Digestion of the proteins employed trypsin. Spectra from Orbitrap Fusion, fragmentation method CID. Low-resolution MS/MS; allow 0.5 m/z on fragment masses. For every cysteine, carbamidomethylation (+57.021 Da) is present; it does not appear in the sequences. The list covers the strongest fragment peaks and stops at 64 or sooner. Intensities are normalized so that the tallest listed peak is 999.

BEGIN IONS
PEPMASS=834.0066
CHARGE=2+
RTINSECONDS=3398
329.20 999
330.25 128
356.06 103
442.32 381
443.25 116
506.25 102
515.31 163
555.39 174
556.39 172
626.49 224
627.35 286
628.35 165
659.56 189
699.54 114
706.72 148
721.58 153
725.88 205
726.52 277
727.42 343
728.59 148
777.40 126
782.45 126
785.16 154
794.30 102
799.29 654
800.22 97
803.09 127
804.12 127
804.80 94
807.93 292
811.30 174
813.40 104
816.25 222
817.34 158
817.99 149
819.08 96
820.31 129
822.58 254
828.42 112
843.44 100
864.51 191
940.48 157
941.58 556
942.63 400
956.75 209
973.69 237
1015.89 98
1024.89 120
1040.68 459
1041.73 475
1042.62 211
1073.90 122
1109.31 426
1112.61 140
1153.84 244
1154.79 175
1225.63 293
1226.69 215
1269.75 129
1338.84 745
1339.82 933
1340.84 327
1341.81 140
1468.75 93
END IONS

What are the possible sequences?
AKQADIVITTALIPGR - firm

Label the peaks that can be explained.
y3: 329.20
y4: 442.32
y5: 555.39
y6: 626.49
y7: 727.42
y8: 828.42
y9: 941.58
y10: 1040.68
y11: 1153.84
y13: 1339.82
b6: 627.35
b7: 726.52
b9: 940.48
b10: 1041.73
b11: 1112.61
b12: 1225.63
b13: 1338.84
b8-NH3: 822.58
y4 M+1: 443.25
y7 M+1: 728.59
y9 M+1: 942.63
b10 M+1: 1042.62
y11 M+1: 1154.79
b12 M+1: 1226.69
y13 M+1: 1340.84

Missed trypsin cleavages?
Yes, 1; the enzyme did not cut after K2.

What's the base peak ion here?
Ion: y3. m/z: 329.20. Corresponds to the last 3 residues (PGR), charge 1+.